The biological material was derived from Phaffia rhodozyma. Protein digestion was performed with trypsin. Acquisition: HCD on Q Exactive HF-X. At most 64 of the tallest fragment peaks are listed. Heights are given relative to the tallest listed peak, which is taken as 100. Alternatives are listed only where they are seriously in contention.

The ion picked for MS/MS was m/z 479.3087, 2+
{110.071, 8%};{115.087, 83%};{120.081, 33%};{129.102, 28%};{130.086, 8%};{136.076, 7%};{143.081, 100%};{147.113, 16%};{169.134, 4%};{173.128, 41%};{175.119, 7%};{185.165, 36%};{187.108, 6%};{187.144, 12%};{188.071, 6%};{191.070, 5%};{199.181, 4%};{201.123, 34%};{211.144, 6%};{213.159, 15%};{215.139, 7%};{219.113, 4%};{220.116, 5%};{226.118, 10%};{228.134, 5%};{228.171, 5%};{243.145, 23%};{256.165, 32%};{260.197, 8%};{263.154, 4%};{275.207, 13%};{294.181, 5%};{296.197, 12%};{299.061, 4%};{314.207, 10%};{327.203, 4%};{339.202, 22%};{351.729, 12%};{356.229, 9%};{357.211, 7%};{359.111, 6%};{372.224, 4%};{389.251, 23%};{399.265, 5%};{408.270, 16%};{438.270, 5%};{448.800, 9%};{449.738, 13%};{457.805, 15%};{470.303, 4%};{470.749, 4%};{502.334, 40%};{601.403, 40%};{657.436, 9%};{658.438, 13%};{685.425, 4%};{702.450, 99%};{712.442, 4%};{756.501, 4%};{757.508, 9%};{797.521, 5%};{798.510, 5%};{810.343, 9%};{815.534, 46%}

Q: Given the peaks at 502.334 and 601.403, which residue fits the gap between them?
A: The spacing comes out at 99.069. That corresponds to valine (V), residue mass 99.068.

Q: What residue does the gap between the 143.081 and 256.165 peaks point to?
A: The residue matching the gap of 113.084 is leucine or isoleucine (L/I), residue mass 113.084.

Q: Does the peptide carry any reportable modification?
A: Yes, carbamylation on the N-terminus.

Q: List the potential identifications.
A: [+43.0058]-VLTVINKK
Match confidence: 85%

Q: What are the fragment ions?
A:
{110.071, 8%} ?;{115.087, 83%} a1;{120.081, 33%} ?;{129.102, 28%} y1-H2O;{130.086, 8%} y1-NH3;{136.076, 7%} ?;{143.081, 100%} b1;{147.113, 16%} y1;{169.134, 4%} ?;{173.128, 41%} internal TV-CO;{175.119, 7%} ?;{185.165, 36%} internal VI-CO;{187.108, 6%} ?;{187.144, 12%} internal LT-CO;{188.071, 6%} ?;{191.070, 5%} ?;{199.181, 4%} ?;{201.123, 34%} internal TV;{211.144, 6%} ?;{213.159, 15%} internal VI;{215.139, 7%} internal LT;{219.113, 4%} ?;{220.116, 5%} ?;{226.118, 10%} ?;{228.134, 5%} internal IN;{228.171, 5%} a2;{243.145, 23%} internal NK;{256.165, 32%} b2;{260.197, 8%} ?;{263.154, 4%} ?;{275.207, 13%} y2;{294.181, 5%} ?;{296.197, 12%} internal LTV-H2O;{299.061, 4%} ?;{314.207, 10%} internal LTV;{327.203, 4%} internal VIN;{339.202, 22%} b3-H2O;{351.729, 12%} y6(2+);{356.229, 9%} internal INK;{357.211, 7%} b3;{359.111, 6%} ?;{372.224, 4%} y3-NH3;{389.251, 23%} y3;{399.265, 5%} y7-H2O(2+);{408.270, 16%} y7(2+);{438.270, 5%} b4-H2O;{448.800, 9%} ?;{449.738, 13%} ?;{457.805, 15%} ?;{470.303, 4%} p-H2O(2+);{470.749, 4%} ?;{502.334, 40%} y4;{601.403, 40%} y5;{657.436, 9%} ?;{658.438, 13%} ?;{685.425, 4%} y6-NH3;{702.450, 99%} y6;{712.442, 4%} ?;{756.501, 4%} ?;{757.508, 9%} ?;{797.521, 5%} y7-H2O;{798.510, 5%} y7-NH3;{810.343, 9%} ?;{815.534, 46%} y7

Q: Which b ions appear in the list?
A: b1, b2 and b3.